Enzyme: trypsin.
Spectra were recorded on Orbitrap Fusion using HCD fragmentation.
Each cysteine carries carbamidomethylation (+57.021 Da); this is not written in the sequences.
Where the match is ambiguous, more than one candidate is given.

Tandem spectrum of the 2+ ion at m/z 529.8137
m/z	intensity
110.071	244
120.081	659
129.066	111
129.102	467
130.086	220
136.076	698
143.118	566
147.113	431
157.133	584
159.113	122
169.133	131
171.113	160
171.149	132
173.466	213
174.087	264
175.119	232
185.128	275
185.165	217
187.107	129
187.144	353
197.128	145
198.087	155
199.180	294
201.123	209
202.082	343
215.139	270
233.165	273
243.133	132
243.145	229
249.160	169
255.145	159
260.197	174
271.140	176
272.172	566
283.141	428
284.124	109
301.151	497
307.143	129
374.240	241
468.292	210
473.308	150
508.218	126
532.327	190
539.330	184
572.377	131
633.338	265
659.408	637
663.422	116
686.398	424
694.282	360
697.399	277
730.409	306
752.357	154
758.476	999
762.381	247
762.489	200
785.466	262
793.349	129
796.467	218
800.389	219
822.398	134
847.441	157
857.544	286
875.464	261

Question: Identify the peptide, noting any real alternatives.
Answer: {"NSVVSVVNLK": "99%"}

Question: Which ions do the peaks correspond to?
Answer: 147.113 (y1), 260.197 (y2), 374.240 (y3), 473.308 (y4), 572.377 (y5), 659.408 (y6), 758.476 (y7), 857.544 (y8), 202.082 (b2), 301.151 (b3), 129.102 (y1-H2O), 130.086 (y1-NH3), 283.141 (b3-H2O), 284.124 (b3-NH3), 174.087 (a2)